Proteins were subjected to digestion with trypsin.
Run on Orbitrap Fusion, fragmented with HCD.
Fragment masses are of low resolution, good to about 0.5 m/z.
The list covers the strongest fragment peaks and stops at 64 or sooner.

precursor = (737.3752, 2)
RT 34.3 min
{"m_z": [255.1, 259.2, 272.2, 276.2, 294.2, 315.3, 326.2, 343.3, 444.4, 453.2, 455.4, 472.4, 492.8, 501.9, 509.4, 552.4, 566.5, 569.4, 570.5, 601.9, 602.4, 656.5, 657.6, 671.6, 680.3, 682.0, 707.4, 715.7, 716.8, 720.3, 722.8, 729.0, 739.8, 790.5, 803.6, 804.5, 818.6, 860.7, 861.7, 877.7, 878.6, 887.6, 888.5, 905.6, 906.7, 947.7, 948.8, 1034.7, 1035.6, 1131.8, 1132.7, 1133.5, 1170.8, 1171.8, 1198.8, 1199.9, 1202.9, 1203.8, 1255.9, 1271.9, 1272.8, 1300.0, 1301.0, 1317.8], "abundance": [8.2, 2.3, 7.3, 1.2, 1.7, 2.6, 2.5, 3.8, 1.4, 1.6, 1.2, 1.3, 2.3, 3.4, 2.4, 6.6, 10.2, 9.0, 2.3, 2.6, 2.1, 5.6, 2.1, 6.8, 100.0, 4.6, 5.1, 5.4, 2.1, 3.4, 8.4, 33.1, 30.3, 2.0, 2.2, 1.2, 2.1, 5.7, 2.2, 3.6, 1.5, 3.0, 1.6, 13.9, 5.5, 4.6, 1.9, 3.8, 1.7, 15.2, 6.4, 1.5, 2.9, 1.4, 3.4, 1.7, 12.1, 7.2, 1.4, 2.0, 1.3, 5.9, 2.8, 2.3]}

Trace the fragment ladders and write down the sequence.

The precursor has m/z 737.3752 and charge 2+, which gives a neutral mass of 1472.736 Da.

y series from the C-terminal end, starting value H2O + H+ (19.018):
y(n) 569.4: +550.4 = residues not identified by this step
y(n) 656.5: +87.1 = S
y(n) 803.6: +147.1 = F
y(n) 860.7: +57.1 = G
y(n) 947.7: +87.0 = S
y(n) 1034.7: +87.0 = S
y(n) 1131.8: +97.1 = P
y(n) 1202.9: +71.1 = A
Whole peptide (MH+) minus the last y ion: 270.8 = a gap that fits D + R (order open)

b ladder (N-terminus first), start = proton (1.007):
b2 272.2: +271.2 = a gap that fits D + R (order open)
b3 343.3: +71.1 = A
b(n) 671.6: +328.3 = residues not identified by this step
b(n) 818.6: +147.0 = F
b(n) 905.6: +87.0 = S
b(n) 1198.8: +293.2 = a gap that fits H + R (order open)
b(n) 1300.0: +101.2 = T
End of the b ladder to MH+ - H2O: 155.7 = R

These steps get as far as {271.2}APSSGFS{293.2}TR, leaving the gaps open.

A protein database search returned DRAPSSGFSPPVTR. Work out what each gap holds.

DR weighs 271.128, for the gap of 271.2.
PPV weighs 293.174, for the gap of 293.2.
Total: 1472.737 Da calculated, 1472.736 Da from the precursor.

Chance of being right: 99%
Labelled peaks: b2-NH3 at 255.1 | b2 at 272.2 | a3 at 315.3 | b3-NH3 at 326.2 | b3 at 343.3 | b5-H2O at 509.4 | y11^2 at 566.5 | y5 at 569.4 | y5 M+1 at 570.5 | y6 at 656.5 | y6 M+1 at 657.6 | b7 at 671.6 | y13^2 at 680.3 | y7 at 803.6 | y7 M+1 at 804.5 | b8 at 818.6 | y8 at 860.7 | y8 M+1 at 861.7 | b9-H2O at 887.6 | b9 at 905.6 | b9 M+1 at 906.7 | y9 at 947.7 | y9 M+1 at 948.8 | y10 at 1034.7 | y10 M+1 at 1035.6 | y11 at 1131.8 | y11 M+1 at 1132.7 | a12 at 1170.8 | b12 at 1198.8 | b12 M+1 at 1199.9 | y12 at 1202.9 | y12 M+1 at 1203.8 | b13 at 1300.0 | b13 M+1 at 1301.0